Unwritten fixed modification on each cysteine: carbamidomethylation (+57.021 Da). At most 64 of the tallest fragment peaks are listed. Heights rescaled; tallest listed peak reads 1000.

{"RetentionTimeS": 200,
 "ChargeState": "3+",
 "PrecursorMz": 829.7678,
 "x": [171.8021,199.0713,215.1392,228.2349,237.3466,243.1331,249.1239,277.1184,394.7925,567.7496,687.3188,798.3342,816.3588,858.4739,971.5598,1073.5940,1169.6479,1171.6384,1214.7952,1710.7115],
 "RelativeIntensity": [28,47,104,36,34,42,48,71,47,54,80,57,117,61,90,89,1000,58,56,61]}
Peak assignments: y7 (858.4739), y8 (971.5598), y10 (1169.6479), b2 (243.1331), b6 (687.3188), b7 (816.3588), a2 (215.1392), internal FE-CO (249.1239), internal FE (277.1184)
Assignment: EIDSEIELFEIPTINENQIIK, probability 0.90
Mods: none
Monoisotopic mass: 2486.2792 Da
Bond coverage: 6 of 20
Protein match: DEAD-box ATP-dependent RNA helicase RhpA (rhpA, O25029)
Residues whose order the peaks leave open: E1-I2, D3-I6, L8-I11, P12-T13, N15-K21

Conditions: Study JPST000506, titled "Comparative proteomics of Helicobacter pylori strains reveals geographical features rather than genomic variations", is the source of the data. Sample conditions: organism: Helicobacter pylori. Enzyme used for proteolysis: trypsin.